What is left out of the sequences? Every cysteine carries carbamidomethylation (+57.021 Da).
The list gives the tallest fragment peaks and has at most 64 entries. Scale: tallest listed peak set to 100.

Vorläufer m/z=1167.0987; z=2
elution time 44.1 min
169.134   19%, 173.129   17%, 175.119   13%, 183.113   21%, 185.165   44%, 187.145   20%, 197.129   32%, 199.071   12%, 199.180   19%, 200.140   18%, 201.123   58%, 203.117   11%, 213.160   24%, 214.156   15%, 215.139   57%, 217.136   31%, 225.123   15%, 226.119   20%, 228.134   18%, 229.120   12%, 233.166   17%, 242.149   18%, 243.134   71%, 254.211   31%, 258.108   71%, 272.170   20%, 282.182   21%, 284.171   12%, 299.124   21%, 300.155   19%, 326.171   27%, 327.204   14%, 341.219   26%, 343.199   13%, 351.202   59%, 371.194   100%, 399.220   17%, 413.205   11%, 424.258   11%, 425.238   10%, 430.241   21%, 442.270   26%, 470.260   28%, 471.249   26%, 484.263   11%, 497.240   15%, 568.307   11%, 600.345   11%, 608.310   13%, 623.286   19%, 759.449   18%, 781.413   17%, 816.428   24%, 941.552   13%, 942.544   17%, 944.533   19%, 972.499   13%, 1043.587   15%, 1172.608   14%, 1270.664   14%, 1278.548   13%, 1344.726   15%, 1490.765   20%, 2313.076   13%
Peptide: IETIEQEFGQDVANLVDALTK
Confidence in the match: 60%
Observed mass: 2332.183 Da
Labelled peaks:
243.13  b2
215.14  a2
326.17  b3-H2O
1490.77  y14
944.53  y9
759.45  y7
225.12  b2-H2O
568.31  b5-H2O

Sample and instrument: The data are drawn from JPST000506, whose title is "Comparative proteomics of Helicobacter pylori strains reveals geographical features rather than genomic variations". Proteins were subjected to digestion with trypsin.